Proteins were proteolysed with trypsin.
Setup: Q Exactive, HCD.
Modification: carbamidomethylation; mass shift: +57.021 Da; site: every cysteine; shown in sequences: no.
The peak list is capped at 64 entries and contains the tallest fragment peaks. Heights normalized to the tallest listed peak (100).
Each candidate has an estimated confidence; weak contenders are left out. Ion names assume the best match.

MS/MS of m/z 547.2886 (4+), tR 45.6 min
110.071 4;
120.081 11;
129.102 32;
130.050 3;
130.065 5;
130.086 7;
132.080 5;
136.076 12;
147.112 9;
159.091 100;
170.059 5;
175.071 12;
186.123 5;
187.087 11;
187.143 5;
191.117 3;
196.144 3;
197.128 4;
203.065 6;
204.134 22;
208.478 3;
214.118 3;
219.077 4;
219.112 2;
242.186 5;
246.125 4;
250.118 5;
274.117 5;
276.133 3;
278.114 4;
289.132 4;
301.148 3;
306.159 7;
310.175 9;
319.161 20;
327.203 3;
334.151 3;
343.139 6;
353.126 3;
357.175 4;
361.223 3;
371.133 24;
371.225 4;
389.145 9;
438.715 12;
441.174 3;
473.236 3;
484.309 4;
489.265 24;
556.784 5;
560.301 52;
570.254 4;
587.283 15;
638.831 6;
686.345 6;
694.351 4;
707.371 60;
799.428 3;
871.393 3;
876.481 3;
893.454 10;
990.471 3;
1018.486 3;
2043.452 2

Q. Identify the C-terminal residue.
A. K (lysine).

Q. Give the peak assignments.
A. 147.112 [y1], 310.175 [y2], 473.236 [y3], 587.283 [y4], 686.345 [y5], 799.428 [y6], 242.186 [b2], 371.225 [b3], 484.309 [b4], 556.784 [b9(2+)], 694.351 [b11(2+)], 129.102 [y1-H2O], 130.086 [y1-NH3], 570.254 [y4-NH3], 110.071 [H immonium], 120.081 [F immonium], 136.076 [Y immonium]

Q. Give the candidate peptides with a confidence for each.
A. LKEIVDYHNFQLVNYYK, 0.99

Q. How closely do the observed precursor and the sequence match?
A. Computed m/z 547.2875, giving +2.1 ppm error.

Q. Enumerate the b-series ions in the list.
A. b2, b3, b4, b9 and b11.